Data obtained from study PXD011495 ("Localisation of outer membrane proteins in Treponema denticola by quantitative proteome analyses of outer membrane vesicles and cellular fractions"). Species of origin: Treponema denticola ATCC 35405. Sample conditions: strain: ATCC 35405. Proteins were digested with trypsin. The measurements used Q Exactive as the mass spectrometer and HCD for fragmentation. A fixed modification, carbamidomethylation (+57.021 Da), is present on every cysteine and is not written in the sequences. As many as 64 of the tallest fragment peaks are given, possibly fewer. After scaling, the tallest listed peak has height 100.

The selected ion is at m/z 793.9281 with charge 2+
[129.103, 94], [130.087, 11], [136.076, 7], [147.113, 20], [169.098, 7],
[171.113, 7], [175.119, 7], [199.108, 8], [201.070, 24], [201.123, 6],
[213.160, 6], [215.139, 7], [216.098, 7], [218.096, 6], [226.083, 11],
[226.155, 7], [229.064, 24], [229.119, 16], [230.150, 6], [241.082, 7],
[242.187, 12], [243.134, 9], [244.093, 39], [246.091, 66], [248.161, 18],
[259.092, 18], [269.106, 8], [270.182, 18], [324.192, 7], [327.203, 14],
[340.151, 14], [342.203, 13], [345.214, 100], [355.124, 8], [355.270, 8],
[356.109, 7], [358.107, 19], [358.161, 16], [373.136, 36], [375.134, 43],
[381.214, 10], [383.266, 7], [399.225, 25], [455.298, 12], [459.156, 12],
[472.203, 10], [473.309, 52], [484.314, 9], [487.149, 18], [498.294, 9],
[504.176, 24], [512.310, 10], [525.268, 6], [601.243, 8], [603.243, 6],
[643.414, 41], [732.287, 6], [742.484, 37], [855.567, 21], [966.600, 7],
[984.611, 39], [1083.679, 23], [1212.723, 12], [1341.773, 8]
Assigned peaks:
147.113  y1
248.161  y2
345.214  y3
473.309  y4
643.414  y6
742.484  y7
855.567  y8
984.611  y9
1083.679  y10
1212.723  y11
1341.773  y12
246.091  b2
375.134  b3
504.176  b4
603.243  b5
732.287  b6
129.103  y1-H2O
130.087  y1-NH3
230.150  y2-H2O
327.203  y3-H2O
455.298  y4-H2O
966.600  y9-H2O
229.064  b2-NH3
358.107  b3-NH3
487.149  b4-NH3
218.096  a2
171.113  int(GI)
199.108  int(PT)
201.123  int(EV-CO)
213.160  int(IV)
215.139  int(EI-CO)
216.098  int(NE-CO)
226.083  int(NE-H2O)
226.155  int(KP)
229.119  int(EV)
241.082  int(EE-H2O)
242.187  int(IK)
243.134  int(EI)
244.093  int(NE)
259.092  int(EE)
270.182  int(IVG)
324.192  int(VEI-H2O)
340.151  int(EEV-H2O)
342.203  int(VEI)
355.124  int(NEE-H2O)
358.161  int(EEV)
373.136  int(NEE)
383.266  int(IVGI)
399.225  int(EIVG)
472.203  int(NEEV)
Best match: MNEEVEIVGIKPTK (99%)
Precursor mass error: +2.0 ppm; Protein: Elongation factor Tu (tuf, Q73PN3); Residues: 240-253; Precursor neutral mass: 1585.842 Da; Order not shown by the fragments: M1-N2, G9-I10